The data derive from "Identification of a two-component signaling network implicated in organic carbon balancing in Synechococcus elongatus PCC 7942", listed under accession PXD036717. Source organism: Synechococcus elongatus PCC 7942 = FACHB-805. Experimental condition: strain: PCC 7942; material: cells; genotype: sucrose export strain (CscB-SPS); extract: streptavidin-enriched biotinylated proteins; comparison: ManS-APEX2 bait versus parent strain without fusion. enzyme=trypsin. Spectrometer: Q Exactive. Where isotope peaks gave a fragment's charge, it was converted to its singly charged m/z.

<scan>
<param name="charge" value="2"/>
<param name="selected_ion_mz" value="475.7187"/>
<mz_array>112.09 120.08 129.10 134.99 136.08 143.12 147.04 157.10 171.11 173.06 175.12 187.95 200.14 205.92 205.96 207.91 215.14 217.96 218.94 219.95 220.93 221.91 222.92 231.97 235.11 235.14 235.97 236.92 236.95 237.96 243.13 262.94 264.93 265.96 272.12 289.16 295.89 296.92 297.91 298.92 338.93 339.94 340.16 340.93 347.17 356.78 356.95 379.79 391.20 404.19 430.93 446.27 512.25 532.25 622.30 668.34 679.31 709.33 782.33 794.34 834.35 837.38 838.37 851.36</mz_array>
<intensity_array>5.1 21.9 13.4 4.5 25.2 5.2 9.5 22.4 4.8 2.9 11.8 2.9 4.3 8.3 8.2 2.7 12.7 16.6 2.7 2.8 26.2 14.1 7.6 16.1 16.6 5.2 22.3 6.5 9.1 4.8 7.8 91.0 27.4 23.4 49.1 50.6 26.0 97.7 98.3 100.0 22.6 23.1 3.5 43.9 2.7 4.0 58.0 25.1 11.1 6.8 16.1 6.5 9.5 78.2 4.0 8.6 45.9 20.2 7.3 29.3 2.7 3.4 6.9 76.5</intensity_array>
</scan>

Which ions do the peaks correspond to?
175.12 y1 +R | 289.16 y2 +N | 404.19 y3 +D | 532.25 y5 +GA | 679.31 y6 +F | 340.16 y6^2+ | 794.34 y7 +D | 851.36 y8 +G | 157.10 b2 +VG | 272.12 b3 +D | 129.10 a2 | 112.09 imm(R-NH3) | 120.08 imm(F)

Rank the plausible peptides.
#1 VGDFGADNR | 99%